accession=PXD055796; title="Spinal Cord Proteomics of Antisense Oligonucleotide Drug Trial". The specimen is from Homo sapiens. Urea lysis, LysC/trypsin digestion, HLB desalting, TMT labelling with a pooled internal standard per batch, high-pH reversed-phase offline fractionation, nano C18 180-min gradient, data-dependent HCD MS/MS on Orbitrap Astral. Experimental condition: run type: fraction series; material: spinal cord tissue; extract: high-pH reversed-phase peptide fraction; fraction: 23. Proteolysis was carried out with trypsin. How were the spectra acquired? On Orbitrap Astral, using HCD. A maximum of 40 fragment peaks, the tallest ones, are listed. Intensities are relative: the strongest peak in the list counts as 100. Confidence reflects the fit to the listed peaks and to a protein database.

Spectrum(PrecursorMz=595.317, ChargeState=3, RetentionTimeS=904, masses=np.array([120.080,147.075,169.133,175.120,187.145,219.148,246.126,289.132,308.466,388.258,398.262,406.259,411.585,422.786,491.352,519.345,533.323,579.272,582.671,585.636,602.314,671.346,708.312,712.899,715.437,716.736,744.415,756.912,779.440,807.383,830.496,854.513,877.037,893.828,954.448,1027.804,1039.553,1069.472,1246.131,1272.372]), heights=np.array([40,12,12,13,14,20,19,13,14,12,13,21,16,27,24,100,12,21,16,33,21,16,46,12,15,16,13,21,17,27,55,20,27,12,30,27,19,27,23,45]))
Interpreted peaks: y(1)+ +R 175.120, y(4)+ +C[Carbamidomethyl]LM 579.272, y(5)+ +E 708.312, y(6)+ +V 807.383, y(7)+ +F 954.448, y(8)+ +D 1069.472, b(1)+ +[TMTpro]-T 406.259, b(2)+ +L 519.345, b(5)+ +PVD 830.496, y(2)-NH3+ 289.132, a(2)+ 491.352, F immonium 120.080
Peptide call: [TMTpro]-TLPVDFVEC[Carbamidomethyl]LMR
Assignment confidence: 0.99
Elemental formula: C73[13C]7H131N17[15N]2O22S2; Monoisotopic mass: 1782.9333 Da; Matched intensity: 44%; Backbone bonds with an ion: 8 of 11; Observed mass: 1782.929 Da